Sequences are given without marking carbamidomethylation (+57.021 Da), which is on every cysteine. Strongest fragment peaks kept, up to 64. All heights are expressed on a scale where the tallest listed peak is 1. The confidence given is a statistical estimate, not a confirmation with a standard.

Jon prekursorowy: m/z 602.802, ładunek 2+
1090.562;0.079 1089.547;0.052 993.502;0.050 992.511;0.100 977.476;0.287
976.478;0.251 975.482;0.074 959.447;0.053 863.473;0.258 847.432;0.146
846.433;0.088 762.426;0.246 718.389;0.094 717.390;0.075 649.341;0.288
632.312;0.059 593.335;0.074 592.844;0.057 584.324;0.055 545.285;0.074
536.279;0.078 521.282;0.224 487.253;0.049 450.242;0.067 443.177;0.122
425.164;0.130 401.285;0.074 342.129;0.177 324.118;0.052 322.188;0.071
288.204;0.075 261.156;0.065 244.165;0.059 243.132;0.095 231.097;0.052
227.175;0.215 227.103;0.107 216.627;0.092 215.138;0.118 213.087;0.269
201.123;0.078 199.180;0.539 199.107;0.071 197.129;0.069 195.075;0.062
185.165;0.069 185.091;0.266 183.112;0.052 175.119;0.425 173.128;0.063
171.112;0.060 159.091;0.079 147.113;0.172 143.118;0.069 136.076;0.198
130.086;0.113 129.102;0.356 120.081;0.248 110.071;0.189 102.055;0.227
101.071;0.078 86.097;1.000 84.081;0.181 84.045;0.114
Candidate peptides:
1. DPETLQAQFR | 99%
Monoisotopic mass: 1203.5884 Da | Backbone bonds with an ion: 9 of 9 | Measured neutral mass: 1203.589 Da | Specificity: one end was not made by the enzyme | Order not shown by the fragments: none
Ion assignments: 175.119 [y1 +R] | 322.188 [y2 +F] | 450.242 [y3 +Q] | 521.282 [y4 +A] | 649.341 [y5 +Q] | 762.426 [y6 +L] | 863.473 [y7 +T] | 992.511 [y8 +E] | 545.285 [y9++ +P] | 213.087 [b2 +DP] | 342.129 [b3 +E] | 443.177 [b4 +T] | 632.312 [y5-NH3] | 975.482 [y8-NH3] | 536.279 [y9-H2O++] | 195.075 [b2-H2O] | 324.118 [b3-H2O] | 425.164 [b4-H2O] | 185.091 [a2] | 197.129 [int(TL-H2O)] | 199.107 [int(PE-CO)] | 215.138 [int(TL)] | 227.103 [int(PE)] | 231.097 [int(ET)] | 84.045 [imm. E-H2O] | 86.097 [imm. L/I] | 101.071 [imm. Q] | 102.055 [imm. E] | 120.081 [imm. F]

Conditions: Sample species: Mus musculus. Recorded for this sample: strain: C57BL/6; material: jejunum enterocytes. Protease: trypsin. The data were collected using HCD fragmentation.